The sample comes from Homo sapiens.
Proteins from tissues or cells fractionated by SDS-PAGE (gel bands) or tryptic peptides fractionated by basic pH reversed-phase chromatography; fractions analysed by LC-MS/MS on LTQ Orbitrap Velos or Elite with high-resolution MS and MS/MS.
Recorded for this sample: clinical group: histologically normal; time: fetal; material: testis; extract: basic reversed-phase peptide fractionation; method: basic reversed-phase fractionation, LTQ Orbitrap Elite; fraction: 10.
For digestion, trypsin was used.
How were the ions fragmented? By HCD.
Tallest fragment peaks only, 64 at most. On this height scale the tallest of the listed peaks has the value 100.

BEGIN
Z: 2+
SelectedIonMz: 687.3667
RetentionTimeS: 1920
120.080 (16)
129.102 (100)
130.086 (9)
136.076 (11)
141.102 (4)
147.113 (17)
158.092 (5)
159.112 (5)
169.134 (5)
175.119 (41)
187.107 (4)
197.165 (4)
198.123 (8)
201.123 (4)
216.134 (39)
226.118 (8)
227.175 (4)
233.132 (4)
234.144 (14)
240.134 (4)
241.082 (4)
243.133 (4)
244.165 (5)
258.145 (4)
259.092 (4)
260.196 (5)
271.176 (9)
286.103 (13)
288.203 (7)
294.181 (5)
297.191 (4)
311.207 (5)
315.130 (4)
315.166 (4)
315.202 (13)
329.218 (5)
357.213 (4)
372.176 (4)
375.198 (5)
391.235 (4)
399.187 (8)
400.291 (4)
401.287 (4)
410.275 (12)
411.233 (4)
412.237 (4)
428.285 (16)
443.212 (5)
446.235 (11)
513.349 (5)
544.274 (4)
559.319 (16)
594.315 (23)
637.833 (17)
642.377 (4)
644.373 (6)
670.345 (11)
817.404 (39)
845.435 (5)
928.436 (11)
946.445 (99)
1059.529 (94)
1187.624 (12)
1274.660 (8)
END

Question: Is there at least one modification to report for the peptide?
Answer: No modifications to list.

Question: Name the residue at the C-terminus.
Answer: R, that is, arginine.

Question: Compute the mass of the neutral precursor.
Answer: 1372.719 Da, obtained as 2 × (m/z − 1.00728).

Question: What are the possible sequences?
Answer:
1. VSKLEEELAAER [0.99]

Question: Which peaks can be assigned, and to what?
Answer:
- y_8, 946.445
- y_9, 1059.529
- y_1, 175.119
- int SK, 216.134
- y_7, 817.404
- y_10++, 594.315
- y_11++, 637.833
- y_5, 559.319
- b_4, 428.285
- b_3, 315.202
- b_4-H2O, 410.275
- y_10, 1187.624
- y_4, 446.235
- y_6-H2O, 670.345
- y_8-H2O, 928.436
- int SK-H2O, 198.123
- y_11, 1274.660
- a_2, 159.112
- y_1-NH3, 158.092
- int EELA, 443.212
- int SKL-H2O, 311.207
- y_3, 375.198
- int SKL, 329.218
- int LE, 243.133
- b_2, 187.107
- a_4, 400.291
- int EE, 259.092
- int EE-H2O, 241.082
- int LEE, 372.176
- b_3-H2O, 297.191